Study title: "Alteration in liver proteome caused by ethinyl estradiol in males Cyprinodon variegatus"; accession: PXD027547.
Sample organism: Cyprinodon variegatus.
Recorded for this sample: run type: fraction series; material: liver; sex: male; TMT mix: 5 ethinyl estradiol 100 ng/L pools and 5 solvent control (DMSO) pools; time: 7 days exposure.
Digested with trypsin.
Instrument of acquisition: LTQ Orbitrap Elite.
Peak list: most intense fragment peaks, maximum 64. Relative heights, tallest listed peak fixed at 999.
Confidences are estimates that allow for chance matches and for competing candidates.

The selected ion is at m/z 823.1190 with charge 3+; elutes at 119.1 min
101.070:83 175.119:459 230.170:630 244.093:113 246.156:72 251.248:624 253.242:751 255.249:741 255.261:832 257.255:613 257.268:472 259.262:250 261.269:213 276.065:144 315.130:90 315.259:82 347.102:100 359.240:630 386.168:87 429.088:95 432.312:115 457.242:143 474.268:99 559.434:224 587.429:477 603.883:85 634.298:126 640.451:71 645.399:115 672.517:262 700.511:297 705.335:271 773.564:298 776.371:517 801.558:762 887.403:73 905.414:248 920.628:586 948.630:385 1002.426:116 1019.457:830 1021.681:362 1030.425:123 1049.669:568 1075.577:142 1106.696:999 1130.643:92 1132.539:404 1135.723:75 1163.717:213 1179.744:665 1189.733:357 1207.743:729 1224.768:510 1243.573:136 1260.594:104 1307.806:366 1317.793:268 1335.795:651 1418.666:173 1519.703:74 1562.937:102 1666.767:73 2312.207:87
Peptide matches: {"[TMT6plex]-K[TMT6plex]LTFTGTQINEAAC[Carbamidomethyl]DLAR": "99%"}
Theoretical neutral mass: 2466.3306 Da | Mass error: +1.8 ppm | Backbone bonds with an ion: 17 of 17 | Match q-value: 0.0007 | Neutral mass: 2466.335 Da | Order not fixed by the main ion series: none
Explained peaks: 101.07 [immonium Q]; 175.12 [y1]; 230.17 [whole tag]; 244.09 [internal-NE]; 246.16 [y2]; 276.07 [internal-C[Carbamidomethyl]D]; 315.13 [internal-NEA]; 347.10 [internal-AC[Carbamidomethyl]D]; 359.24 [y3]; 386.17 [internal-NEAA]; 457.24 [y4-NH3]; 474.27 [y4]; 559.43 [a1]; 587.43 [b1]; 634.30 [y5]; 672.52 [a2]; 700.51 [b2]; 705.34 [y6]; 773.56 [a3]; 776.37 [y7]; 801.56 [b3]; 887.40 [y8-H2O]; 905.41 [y8]; 920.63 [a4]; 948.63 [b4]; 1002.43 [y9-NH3]; 1019.46 [y9]; 1021.68 [a5]; 1049.67 [b5]; 1106.70 [b6]; 1132.54 [y10]; 1179.74 [a7]; 1189.73 [b7-H2O]; 1207.74 [b7]; 1243.57 [y11-NH3]; 1260.59 [y11]; 1307.81 [a8]; 1317.79 [b8-H2O]; 1335.80 [b8]; 1418.67 [y13]; 1519.70 [y14]; 1562.94 [b10]; 1666.77 [y15]